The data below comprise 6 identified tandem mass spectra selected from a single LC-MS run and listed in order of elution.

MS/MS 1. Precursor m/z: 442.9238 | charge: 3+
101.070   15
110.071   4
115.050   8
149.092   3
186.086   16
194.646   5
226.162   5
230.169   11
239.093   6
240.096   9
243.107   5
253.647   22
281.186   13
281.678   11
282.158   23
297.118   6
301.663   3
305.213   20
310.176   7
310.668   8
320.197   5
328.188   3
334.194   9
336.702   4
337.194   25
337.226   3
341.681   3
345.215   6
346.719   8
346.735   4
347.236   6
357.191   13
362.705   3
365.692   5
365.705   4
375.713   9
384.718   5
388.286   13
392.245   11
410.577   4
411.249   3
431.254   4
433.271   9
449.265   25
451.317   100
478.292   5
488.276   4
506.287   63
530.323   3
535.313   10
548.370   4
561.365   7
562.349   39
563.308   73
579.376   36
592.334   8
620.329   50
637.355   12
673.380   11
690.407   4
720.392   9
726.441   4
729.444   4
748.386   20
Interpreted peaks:
101.070,Q immonium
115.050,int GG
186.086,int QG
226.162,y1²⁺
243.107,int NQ
281.678,y3-NH3²⁺
305.213,tag ion
392.245,b1
431.254,b2-H2O
449.265,b2
451.317,y1
478.292,a3
488.276,b3-H2O
506.287,b3
561.365,y3-H2O
562.349,y3-NH3
579.376,y3
592.334,a4
620.329,b4
690.407,y4-NH3
720.392,a5
748.386,b5
Best hit: [+304.2071]-SGGNQGAK[+304.2071] [95%]
Formula: C43[13C]14H97N13[15N]4O18; Precursor neutral mass: 1325.750 Da

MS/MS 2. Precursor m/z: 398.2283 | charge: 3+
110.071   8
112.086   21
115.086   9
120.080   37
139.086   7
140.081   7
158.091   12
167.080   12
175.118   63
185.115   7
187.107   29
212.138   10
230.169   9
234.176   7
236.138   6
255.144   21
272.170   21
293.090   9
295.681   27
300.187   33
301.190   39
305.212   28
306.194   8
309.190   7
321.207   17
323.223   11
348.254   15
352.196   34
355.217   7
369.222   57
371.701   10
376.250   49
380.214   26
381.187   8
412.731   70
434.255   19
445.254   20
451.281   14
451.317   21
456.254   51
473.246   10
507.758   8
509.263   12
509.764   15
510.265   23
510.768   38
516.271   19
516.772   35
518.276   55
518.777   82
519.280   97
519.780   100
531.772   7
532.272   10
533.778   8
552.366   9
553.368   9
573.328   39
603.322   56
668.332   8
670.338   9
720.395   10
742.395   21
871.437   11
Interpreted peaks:
112.086,R-NH3 immonium
120.080,F immonium
158.091,y1-NH3
175.118,y1
185.115,y3²⁺
255.144,y2-NH3
272.170,y2
295.681,b2²⁺
305.212,tag ion
352.196,y3-NH3
369.222,y3
371.701,y6-NH3²⁺
380.214,y6²⁺
412.731,b4²⁺
434.255,b1
456.254,y4
573.328,b2-NH3
603.322,y5
720.395,b3-NH3
742.395,y6-NH3
Best hit: [+304.2071]-ERFSPPR [99%]
Formula: C47[13C]7H86N14[15N]2O14; Precursor neutral mass: 1191.663 Da

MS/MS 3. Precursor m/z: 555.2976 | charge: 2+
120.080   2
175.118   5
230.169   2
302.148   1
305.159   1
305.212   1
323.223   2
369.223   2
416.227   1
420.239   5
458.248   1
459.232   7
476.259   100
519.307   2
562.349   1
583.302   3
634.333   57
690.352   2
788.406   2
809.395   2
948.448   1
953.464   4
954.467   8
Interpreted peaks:
120.080,F immonium
175.118,y1
302.148,int PGF
305.159,y2-NH3
305.212,tag ion
420.239,b1
458.248,y4-H2O
459.232,y4-NH3
476.259,y4
519.307,b2
634.333,b3
690.352,y6
788.406,b5
Best hit: [+304.2071]-DVDPGFR [90%]
Formula: C43[13C]7H77N11[15N]2O15; Precursor neutral mass: 1108.581 Da

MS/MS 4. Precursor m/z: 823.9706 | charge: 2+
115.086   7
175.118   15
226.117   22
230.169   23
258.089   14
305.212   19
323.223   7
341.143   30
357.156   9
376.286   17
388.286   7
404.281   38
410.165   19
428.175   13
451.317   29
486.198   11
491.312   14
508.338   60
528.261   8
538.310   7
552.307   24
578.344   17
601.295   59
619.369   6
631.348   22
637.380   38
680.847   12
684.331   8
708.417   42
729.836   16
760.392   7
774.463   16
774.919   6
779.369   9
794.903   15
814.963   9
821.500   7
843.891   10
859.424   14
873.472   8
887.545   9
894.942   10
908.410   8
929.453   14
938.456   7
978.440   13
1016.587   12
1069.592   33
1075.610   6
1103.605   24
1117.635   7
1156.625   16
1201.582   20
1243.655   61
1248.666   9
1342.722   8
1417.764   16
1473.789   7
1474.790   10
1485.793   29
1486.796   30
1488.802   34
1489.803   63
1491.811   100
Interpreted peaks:
175.118,y1
305.212,tag ion
376.286,a1
404.281,b1
491.312,b2
578.344,b3
631.348,y5
760.392,y6
774.463,b5
814.963,parent-H2O²⁺
873.472,y7
887.545,b6
1016.587,b7
1069.592,y9
1117.635,b8
1156.625,y10
1243.655,y11
Best hit: [+304.2071]-VSSPVLETVQQR [99%]
Formula: C65[13C]7H124N18[15N]2O23; Precursor neutral mass: 1645.927 Da

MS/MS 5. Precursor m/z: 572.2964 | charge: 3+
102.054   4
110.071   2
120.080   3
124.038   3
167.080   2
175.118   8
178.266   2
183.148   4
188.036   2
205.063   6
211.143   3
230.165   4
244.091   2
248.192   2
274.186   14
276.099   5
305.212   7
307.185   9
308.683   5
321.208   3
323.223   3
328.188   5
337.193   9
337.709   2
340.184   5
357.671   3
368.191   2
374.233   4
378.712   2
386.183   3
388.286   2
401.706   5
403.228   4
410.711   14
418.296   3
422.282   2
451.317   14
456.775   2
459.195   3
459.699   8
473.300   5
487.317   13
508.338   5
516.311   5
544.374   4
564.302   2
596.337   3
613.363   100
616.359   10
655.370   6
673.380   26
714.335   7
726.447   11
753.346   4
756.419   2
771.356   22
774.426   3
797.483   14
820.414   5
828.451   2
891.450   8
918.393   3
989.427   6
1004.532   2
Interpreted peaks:
102.054,E immonium
175.118,y1
183.148,int LP-CO
205.063,int GM[+15.9949]
211.143,int LP
274.186,y2
276.099,int GM[+15.9949]A
307.185,y5²⁺
340.184,int PLE
357.671,b6²⁺
386.183,b7²⁺
403.228,y3
459.699,b8²⁺
516.311,y4
596.337,y5-NH3
613.363,y5
714.335,b6
726.447,y6
753.346,b7-H2O
771.356,b7
797.483,y7
918.393,b8
989.427,b9
Best hit: [+42.0106]-ADRSLEGM[+15.9949]ALPLEVR [99%]
Formula: C72H123N21O25S; Precursor neutral mass: 1713.867 Da

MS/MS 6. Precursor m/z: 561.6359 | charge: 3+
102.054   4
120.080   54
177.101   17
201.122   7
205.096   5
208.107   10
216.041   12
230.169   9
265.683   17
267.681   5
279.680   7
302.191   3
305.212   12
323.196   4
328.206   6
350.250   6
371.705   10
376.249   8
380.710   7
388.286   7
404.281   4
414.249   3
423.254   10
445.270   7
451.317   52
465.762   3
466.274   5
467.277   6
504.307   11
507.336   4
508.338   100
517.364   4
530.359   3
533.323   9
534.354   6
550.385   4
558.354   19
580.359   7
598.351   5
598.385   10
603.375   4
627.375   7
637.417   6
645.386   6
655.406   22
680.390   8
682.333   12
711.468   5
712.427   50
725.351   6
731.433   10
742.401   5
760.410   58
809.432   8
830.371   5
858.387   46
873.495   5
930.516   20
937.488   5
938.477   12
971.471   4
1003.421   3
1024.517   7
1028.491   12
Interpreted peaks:
102.054,E immonium
120.080,F immonium
305.212,tag ion
451.317,y1
533.323,b2
534.354,y2-CH4SO
598.351,y2
680.390,b3
809.432,b4
938.477,b5
Best hit: [+304.2071]-LDFEEFM[+15.9949]K[+304.2071] [99%]
Formula: C65[13C]14H121N11[15N]4O22S; Precursor neutral mass: 1681.886 Da

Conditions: TMT-labelled peptides enriched for phosphopeptides (pS/pT/pY), fractionated, analysed by LC-MS with a 180 min gradient. Sample details: fraction: 5. The protease here was trypsin. Fragmentation | HCD.